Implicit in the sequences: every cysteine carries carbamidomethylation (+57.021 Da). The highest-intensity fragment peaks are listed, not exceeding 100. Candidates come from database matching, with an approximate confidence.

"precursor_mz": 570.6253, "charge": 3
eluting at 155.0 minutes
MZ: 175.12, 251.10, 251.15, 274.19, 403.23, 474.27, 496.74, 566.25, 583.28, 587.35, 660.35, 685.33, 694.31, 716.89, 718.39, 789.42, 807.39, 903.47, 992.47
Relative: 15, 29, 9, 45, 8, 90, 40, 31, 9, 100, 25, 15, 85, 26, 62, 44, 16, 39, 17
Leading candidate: HLEGEQLNAMIAEVR
Certainty: almost certain
Runners-up: n/a
Calculated monoisotopic mass: 1708.8567 Da | Share of listed intensity explained: 85% | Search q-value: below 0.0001 | Protein's organism: Pseudomonas putida | Residues whose order the peaks leave open: H1-L2, E3-E5
Peaks accounted for: y1 (175.12), b2 (251.15), y2 (274.19), y3 (403.23), y4 (474.27), b9^2 (496.74), b5 (566.25), y5 (587.35), b6 (694.31), y6 (718.39), y7 (789.42), b7 (807.39), y8 (903.47), b9 (992.47)

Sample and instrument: The sample was sourced from Pseudomonas putida KT2440. Recorded for this sample: strain: PaW85 (KT2440 isogenic); material: whole cells; genotype: wild type; medium: M9 glucose + casamino acids; time: mid-log phase. Protease for the digest: trypsin. Note that the instrument was LTQ Orbitrap XL.